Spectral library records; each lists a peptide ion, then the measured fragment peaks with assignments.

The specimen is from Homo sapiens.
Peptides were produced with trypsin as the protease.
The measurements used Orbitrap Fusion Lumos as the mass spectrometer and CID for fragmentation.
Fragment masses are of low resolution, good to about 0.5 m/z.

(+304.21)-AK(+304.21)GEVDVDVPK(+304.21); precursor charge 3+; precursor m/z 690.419
230.19: 1 / 274.75: 3 "y2^2" / 376.23: 2 "b1" /
388.28: 2 / 404.64: 4 / 433.26: 1 /
451.36: 8 "y1" / 497.84: 15 "b4^2" / 533.45: 3 /
547.48: 18 "b5^2" / 548.36: 79 "y2" / 549.33: 11 "y2 isotope" /
556.50: 1 / 603.23: 1 / 604.79: 43 "b6^2" /
605.50: 13 / 606.61: 1 / 629.39: 2 /
646.45: 3 / 647.49: 27 "y3" / 648.40: 5 "y3 isotope" /
649.54: 1 / 652.66: 2 / 654.53: 21 "b7^2" /
658.40: 1 / 662.65: 2 / 672.30: 1 /
675.49: 2 / 678.45: 2 / 681.30: 2 /
684.45: 4 "prec-H2O^3" / 711.27: 4 / 712.04: 81 "b8^2" /
712.90: 4 / 747.61: 5 / 752.45: 1 /
761.55: 100 "b9^2" / 762.44: 14 / 763.35: 4 /
810.09: 2 / 822.30: 1 / 844.22: 1 /
847.62: 3 / 860.60: 1 / 861.57: 14 "y5" /
862.59: 6 "y5 isotope" / 863.77: 1 / 867.00: 2 /
919.08: 3 / 920.16: 4 / 920.96: 2 /
945.80: 2 / 946.45: 1 / 947.60: 3 /
948.79: 1 / 954.93: 37 / 955.77: 23 /
956.52: 17 / 957.22: 24 / 958.16: 14 /
971.03: 1 / 976.59: 5 / 977.46: 1 /
1048.79: 1 / 1075.63: 3 "y7" / 1076.68: 1 /
1261.68: 1 "y9" / 1262.72: 2 / 1266.61: 1 /
1422.83: 3 "b8" / 1521.97: 4 "b9" / 1522.85: 1 "b9 isotope" /
1748.86: 1
Confidence: 99%